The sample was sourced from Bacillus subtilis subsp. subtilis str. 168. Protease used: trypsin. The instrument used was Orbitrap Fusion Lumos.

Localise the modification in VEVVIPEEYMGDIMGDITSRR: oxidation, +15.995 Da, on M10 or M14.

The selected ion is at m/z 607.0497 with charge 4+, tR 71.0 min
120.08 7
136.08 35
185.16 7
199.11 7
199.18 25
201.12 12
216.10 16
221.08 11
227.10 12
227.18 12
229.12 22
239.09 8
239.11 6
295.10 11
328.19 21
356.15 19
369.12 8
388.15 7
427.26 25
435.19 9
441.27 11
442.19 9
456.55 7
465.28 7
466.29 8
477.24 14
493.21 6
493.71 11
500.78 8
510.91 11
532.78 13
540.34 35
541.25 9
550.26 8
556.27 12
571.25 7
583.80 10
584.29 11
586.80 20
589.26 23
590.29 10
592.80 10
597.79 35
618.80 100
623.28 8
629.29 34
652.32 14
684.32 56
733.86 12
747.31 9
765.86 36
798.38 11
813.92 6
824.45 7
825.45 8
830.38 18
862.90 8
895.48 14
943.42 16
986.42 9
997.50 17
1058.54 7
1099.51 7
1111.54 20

The site of modification is M14; the peptide is VEVVIPEEYMGDIM[Oxidation]GDITSRR. Judged by y9²⁺ at 532.78, y10²⁺ at 590.29 and y11²⁺ at 618.80, the fit is to M14 and not to M10.

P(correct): 99%
Peak annotations:
136.08	Imm-Y
199.11	PE-CO internal
201.12	a2
227.10	PE internal
229.12	b2
328.19	b3
356.15	PEE internal
427.26	b4
441.27	EVVI internal
456.55	y12³⁺
500.78	y9-CH4SO²⁺
510.91	y13³⁺
532.78	y9²⁺
540.34	b5
586.80	y11-CH4SO²⁺
590.29	y10²⁺
618.80	y11²⁺
629.29	y16³⁺
652.32	y12-CH4SO²⁺
684.32	y12²⁺
733.86	y13-CH4SO²⁺
765.86	y13²⁺
798.38	y14-CH4SO²⁺
830.38	y14²⁺
895.48	b8
943.42	y16²⁺
1058.54	b9